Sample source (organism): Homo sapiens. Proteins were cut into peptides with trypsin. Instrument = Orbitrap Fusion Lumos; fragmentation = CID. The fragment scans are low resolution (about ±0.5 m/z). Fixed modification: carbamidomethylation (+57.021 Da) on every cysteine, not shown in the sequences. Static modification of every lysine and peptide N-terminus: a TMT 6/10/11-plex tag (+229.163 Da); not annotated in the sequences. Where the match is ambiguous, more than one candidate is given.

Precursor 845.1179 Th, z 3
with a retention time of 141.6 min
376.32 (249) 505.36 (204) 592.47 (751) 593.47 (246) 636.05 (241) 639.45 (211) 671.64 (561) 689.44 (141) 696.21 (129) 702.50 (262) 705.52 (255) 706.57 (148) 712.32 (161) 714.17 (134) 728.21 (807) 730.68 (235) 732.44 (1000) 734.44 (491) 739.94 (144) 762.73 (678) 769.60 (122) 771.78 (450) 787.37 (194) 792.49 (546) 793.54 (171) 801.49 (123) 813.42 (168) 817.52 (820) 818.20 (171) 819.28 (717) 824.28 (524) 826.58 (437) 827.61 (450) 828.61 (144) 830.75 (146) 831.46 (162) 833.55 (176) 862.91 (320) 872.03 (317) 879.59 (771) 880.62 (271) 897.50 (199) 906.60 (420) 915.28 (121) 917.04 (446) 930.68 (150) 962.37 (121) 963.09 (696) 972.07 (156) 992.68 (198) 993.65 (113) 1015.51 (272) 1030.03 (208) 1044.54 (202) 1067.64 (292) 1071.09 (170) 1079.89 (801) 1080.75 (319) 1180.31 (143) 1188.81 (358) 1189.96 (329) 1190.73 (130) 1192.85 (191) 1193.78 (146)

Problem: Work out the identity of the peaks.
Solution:
376.32: y1
505.36: y2
592.47: y3
705.52: y4
792.49: y5
879.59: y6
992.68: y7
1192.85: y9
689.44: b5
826.58: b6
636.05: b10^2
671.64: b11^2
728.21: b12^2
771.78: b13^2
915.28: b16^2
1079.89: b19^2 or y8
593.47: y3+i
706.57: y4+i
793.54: y5+i
880.62: y6+i
993.65: y7+i
1193.78: y9+i

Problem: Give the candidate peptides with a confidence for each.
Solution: AGSPFHPAM[Oxidation]EALSLSSLSEK
Match confidence: very strong, 99%

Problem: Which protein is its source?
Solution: Nucleolar pre-ribosomal-associated protein 1 (URB1, O60287), residues 2187 to 2206.